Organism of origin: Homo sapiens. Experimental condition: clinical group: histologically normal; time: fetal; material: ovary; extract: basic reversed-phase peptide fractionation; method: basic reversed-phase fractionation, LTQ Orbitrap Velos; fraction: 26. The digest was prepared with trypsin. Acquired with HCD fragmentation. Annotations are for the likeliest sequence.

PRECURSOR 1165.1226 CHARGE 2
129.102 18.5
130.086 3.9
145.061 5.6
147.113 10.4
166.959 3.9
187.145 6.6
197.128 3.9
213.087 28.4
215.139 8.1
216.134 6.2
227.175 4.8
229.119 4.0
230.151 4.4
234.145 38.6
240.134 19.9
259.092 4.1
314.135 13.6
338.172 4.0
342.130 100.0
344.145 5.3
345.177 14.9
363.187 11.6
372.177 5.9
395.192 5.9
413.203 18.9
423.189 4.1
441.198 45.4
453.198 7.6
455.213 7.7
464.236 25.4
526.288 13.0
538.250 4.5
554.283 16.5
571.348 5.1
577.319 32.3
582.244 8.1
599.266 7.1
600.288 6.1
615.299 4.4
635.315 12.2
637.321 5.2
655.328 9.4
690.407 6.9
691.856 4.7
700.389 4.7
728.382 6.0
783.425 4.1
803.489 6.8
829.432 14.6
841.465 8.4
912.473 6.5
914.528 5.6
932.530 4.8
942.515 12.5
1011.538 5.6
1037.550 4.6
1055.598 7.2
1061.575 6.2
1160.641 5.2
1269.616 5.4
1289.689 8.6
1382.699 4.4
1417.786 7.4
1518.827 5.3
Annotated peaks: 147.113 (y1) | 234.145 (y2) | 363.187 (y3) | 464.236 (y4) | 577.319 (y5) | 690.407 (y6) | 803.489 (y7) | 932.530 (y8) | 1061.575 (y9) | 1160.641 (y10) | 1289.689 (y11) | 1417.786 (y12) | 1518.827 (y13) | 145.061 (b1) | 599.266 (b5) | 912.473 (b8) | 129.102 (y1-H2O) | 130.086 (y1-NH3) | 216.134 (y2-H2O) | 345.177 (y3-H2O) | 914.528 (y8-H2O) | 700.389 (y12-H2O++) | 240.134 (b2-H2O) | 230.151 (a2) | 342.130 (internal PDE) | 344.145 (internal DEV) | 372.177 (internal EEL) | 441.198 (internal PDEV) | 455.213 (internal LPDE) | 554.283 (internal PDEVL) | 655.328 (internal PDEVLT)
Assignment: (carb)-TLPDEVLTKEVEELILTESK (99%)
PTMs: carbamylation on the N-terminus
Precursor mass error: -0.2 ppm
Matched intensity: 64%
From protein: Apoptosis inhibitor 5 (API5, Q9BZZ5)
Organism: Homo sapiens
Neutral mass: 2328.231 Da